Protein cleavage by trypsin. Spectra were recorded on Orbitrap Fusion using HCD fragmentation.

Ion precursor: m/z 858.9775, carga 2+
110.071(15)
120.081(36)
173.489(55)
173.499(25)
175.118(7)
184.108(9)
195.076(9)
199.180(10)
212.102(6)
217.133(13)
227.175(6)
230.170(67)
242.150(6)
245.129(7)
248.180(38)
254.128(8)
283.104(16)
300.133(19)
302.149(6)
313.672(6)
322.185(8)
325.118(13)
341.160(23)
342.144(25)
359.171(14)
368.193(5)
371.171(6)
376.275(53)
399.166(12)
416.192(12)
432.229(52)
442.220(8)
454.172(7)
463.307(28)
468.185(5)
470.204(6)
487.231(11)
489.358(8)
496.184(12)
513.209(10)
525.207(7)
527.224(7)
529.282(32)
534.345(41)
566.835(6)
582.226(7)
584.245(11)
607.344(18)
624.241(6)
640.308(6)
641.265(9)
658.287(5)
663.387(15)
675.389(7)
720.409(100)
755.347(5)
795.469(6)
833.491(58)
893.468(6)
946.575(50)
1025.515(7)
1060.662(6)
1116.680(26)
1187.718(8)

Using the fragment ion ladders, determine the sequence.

The precursor has m/z 858.9775 and charge 2+, which gives a neutral mass of 1715.940 Da.

Here is the y series, read from the C-terminus and starting from water plus a proton (19.018):
y1 376.275: +357.257 = K(+229.16)
y2 463.307: +87.032 = S
y3 534.345: +71.038 = A
y4 663.387: +129.042 = E
y5 720.409: +57.022 = G
y6 833.491: +113.082 = L/I
y7 946.575: +113.084 = L/I
y9 1116.680: +170.105 = a mass that would fit A + V, or G + L/I
y10 1187.718: +71.038 = A
MH+ - last y ion: 529.23 = an open gap

b series from the N-terminal end, starting value H+ (1.007):
b2 212.102: +211.095 = a mass that would fit N + P
b3 359.171: +147.069 = F
b4 416.192: +57.021 = G
b? 658.287: +242.095 = a mass that would fit N + Q

The complement of y 1187.718 lies 114.04 from b 416.192: N
The complement of y 1116.680 lies 57.01 from b 658.287: G
The complement of y 946.575 lies 113.09 from b 658.287: L/I

Together the steps give {211.095}FGNAGLLLGEASK(+229.16), with each open stretch written as its mass. Mass does not tell L from I, so L stands for either.

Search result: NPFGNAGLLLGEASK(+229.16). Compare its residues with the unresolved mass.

Gap 211.095 -> NP (211.096)
Peptide mass: 1715.941 Da (calculated).

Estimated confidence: almost certain
Peak assignments: 720.409 (y5); 230.170 (whole tag); 833.491 (y6); 376.275 (y1); 946.575 (y7); 534.345 (y3); 120.081 (imm F); 463.307 (y2); 1116.680 (y9); 342.144 (b3-NH3); 341.160 (b3-H2O); 663.387 (y4); 359.171 (b3); 217.133 (internal PF-CO); 399.166 (b4-NH3); 416.192 (b4); 487.231 (internal PFGNA); 584.245 (b6-NH3); 199.180 (internal LL-CO); 513.209 (b5-NH3); 641.265 (b7-NH3); 184.108 (a2); 195.076 (b2-NH3); 1187.718 (y10); 245.129 (internal PF); 242.150 (internal AGL); 212.102 (b2); 302.149 (internal PFG); 227.175 (internal LL); 658.287 (b7)